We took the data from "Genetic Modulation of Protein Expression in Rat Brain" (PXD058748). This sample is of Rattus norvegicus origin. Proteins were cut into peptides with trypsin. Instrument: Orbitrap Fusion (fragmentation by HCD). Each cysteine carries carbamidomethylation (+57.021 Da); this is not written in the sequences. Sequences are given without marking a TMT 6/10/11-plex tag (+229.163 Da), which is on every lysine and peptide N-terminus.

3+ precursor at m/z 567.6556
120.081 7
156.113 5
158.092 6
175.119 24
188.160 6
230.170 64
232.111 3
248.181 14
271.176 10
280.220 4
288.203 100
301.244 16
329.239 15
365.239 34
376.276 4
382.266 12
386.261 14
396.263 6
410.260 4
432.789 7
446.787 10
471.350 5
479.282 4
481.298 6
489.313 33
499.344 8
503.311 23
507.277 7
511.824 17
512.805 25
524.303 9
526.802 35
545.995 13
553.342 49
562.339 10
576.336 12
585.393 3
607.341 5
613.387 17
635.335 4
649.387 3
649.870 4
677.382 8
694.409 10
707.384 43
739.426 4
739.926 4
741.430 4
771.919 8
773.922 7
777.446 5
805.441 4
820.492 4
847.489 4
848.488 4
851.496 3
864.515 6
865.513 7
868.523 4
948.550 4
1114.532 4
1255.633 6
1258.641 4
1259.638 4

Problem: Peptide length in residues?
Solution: 10 residues in total.

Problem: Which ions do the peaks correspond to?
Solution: 175.119: y1, 288.203: y2, 1114.532: y9, 396.263: b3 2+, 446.787: b4 2+, 526.802: b5 2+, 576.336: b6 2+, 649.870: b7 2+, 707.384: b8 2+, 158.092: y1-NH3, 271.176: y2-NH3, 120.081: imm F, 230.170: whole tag

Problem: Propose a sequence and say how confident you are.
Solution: KGFTCVFDLR, probability 99%

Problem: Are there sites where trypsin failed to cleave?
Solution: The chain stayed uncut after K1, which makes 1.